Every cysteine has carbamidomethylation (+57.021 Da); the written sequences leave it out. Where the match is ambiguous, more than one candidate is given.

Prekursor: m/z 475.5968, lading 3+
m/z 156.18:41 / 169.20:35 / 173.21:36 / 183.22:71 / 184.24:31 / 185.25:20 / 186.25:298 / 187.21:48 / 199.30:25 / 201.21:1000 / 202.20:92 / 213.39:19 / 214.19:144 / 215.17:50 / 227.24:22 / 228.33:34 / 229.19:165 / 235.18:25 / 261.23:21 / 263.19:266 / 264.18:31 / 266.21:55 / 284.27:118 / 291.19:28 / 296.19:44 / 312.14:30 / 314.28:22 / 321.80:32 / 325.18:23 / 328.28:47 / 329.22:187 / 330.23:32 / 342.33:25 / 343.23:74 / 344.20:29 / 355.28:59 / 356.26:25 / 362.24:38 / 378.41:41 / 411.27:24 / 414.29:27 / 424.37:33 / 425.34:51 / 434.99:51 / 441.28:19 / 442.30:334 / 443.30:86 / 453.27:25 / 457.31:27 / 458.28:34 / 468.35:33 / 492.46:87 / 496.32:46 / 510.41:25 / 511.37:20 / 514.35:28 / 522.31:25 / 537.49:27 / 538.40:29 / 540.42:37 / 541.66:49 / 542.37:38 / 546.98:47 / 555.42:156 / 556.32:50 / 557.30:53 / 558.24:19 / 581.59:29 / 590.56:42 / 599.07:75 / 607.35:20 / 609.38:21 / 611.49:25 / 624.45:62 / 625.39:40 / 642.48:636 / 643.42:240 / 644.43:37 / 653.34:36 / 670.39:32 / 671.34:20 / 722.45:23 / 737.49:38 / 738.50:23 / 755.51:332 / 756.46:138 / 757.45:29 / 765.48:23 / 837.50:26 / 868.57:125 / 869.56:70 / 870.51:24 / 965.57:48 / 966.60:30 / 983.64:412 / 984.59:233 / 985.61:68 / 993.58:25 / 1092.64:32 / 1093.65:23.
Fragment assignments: {"284.27": "y2", "355.28": "y3", "555.42": "y5", "642.48": "y6", "321.80": "y6++", "755.51": "y7", "868.57": "y8", "229.19": "b2", "343.23": "b3", "557.30": "b5", "670.39": "b6", "266.21": "y2-H2O", "538.40": "y5-NH3", "325.18": "b3-H2O", "201.21": "a2", "442.30": "y4 or b4", "492.46": "y9++ or b9++", "983.64": "y9 or b9", "556.32": "y5 13C", "558.24": "b5 13C", "643.42": "y6 13C", "756.46": "y7 13C", "869.56": "y8 13C"}
Hits: {"DLNVDLLSISAHK": "confident, 99%"}
Modified residues: none | Molecular formula: C62H105N17O21 | Monoisotopic mass: 1423.7671 Da | Precursor error: +1.0 ppm | Cleavages seen: 8 of 12 | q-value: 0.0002 | Residues the ladder does not order: D1-L2, V4-D5, I9-S10, H12-K13

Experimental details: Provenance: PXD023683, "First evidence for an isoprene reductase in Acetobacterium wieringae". Conditions of this sample: organism: enrichment culture (Acetobacterium wieringae and Comamonas sp.); material: cells; medium: H2/bicarbonate minimal medium; treatment: isoprene; time: 10 days. The digest was prepared with trypsin. MS instrument: Orbitrap Fusion Lumos | fragmentation: HCD. Fragment masses are of low resolution, good to about 0.5 m/z.